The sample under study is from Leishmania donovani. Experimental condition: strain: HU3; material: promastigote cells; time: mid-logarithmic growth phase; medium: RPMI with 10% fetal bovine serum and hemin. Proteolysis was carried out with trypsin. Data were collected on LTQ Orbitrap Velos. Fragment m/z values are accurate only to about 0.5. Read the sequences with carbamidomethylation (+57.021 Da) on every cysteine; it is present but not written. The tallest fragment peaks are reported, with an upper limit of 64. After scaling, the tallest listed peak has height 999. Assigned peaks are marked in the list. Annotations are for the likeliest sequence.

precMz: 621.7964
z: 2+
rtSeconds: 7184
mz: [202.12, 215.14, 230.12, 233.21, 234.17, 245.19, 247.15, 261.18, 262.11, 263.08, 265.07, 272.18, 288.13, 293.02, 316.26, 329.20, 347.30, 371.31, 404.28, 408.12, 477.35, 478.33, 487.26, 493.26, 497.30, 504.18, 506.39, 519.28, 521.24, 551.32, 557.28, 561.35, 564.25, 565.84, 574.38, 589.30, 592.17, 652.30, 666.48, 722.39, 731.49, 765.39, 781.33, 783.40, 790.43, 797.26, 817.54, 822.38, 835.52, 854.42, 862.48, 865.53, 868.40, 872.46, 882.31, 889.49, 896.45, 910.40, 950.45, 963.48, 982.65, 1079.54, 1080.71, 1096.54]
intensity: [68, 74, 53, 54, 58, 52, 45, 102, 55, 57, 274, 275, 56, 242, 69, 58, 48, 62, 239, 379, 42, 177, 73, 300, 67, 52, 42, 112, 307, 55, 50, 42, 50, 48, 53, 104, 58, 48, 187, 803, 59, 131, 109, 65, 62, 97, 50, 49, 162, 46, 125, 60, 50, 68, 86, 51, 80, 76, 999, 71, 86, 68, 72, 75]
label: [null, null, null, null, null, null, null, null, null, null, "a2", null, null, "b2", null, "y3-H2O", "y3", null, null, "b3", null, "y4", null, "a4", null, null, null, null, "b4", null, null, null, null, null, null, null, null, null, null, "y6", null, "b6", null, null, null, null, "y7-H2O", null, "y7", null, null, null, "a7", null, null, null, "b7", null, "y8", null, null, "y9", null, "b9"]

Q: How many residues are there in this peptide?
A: Length: 10 residues.

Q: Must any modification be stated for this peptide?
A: No modification to report.

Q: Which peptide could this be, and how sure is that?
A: YEDIIMMEAK (confidence 99%)

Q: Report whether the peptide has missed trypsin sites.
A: No site was missed.

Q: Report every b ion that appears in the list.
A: b2, b3, b4, b6, b7 and b9.

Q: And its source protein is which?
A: PAB1-binding protein, putative (LDBPK_101200, E9BAG4), residues 84 to 93; the same sequence is also encoded elsewhere (other genes: 3).

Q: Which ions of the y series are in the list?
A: y3, y4, y6, y7, y8 and y9.